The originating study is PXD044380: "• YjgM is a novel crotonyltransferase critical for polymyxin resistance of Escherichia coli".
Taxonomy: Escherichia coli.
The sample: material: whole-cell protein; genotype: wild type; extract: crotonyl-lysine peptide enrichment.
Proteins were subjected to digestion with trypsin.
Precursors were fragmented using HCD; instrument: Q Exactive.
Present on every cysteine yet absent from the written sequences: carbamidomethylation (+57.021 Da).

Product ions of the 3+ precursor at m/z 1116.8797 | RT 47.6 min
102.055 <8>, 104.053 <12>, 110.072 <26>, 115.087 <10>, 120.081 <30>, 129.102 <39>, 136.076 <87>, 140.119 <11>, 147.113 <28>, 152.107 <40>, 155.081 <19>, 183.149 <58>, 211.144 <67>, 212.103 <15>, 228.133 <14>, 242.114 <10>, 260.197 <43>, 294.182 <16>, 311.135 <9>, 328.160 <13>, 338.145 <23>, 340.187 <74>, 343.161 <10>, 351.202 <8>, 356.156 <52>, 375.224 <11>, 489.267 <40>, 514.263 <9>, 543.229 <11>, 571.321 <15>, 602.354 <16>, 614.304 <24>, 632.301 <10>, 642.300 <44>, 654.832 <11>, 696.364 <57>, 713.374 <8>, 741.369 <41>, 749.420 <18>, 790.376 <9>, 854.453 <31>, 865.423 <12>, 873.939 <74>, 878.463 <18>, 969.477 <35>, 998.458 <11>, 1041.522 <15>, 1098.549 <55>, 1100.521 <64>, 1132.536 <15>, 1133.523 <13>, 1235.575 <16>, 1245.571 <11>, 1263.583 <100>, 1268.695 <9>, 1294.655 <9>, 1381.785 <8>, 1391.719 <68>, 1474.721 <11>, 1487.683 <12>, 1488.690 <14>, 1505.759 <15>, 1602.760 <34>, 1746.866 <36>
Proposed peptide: GQYGHVVIDMYPLEPGSNPK[+68.0262]GYEFINDIK (almost certain, 99%)
PTMs: crotonylation on K20 | Chemical formula: C154H226N36O46S | Precursor error: +0.0 ppm | Explained intensity: 86% | Bond coverage: 20 of 28 | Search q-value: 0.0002 | Protein match: Elongation factor G (fusA, P0A6N0) | Taxon: Escherichia coli | Precursor neutral mass: 3347.617 Da
Identified fragments: 102.055: Imm-E, 104.053: Imm-M, 110.072: Imm-H, 120.081: Imm-F, 129.102: y1-H2O, 136.076: Imm-Y, 147.113: y1, 155.081: int. PG, 183.149: int. PL-CO, 211.144: int. PL, 212.103: int. NP, 228.133: int. IN, 242.114: int. PGS, 260.197: y2, 294.182: int. PK[+68.0262], 340.187: int. PLE, 343.161: int. IND, 351.202: int. PK[+68.0262]G, 356.156: int. PGSN, 375.224: y3, 489.267: y4, 514.263: int. PK[+68.0262]GY, 543.229: b5, 602.354: y5, 614.304: a6, 632.301: b11(2+), 642.300: b6, 696.364: y11(2+), 713.374: a7, 741.369: b7, 749.420: y6, 790.376: int. PK[+68.0262]GYEF, 854.453: b8, 865.423: y15-NH3(2+), 873.939: y15(2+), 878.463: y7, 969.477: b9, 1041.522: y8, 1098.549: y9, 1100.521: b10, 1245.571: b11-H2O, 1263.583: b11, 1294.655: y10, 1391.719: y11, 1505.759: y12, 1602.760: b14, 1746.866: y15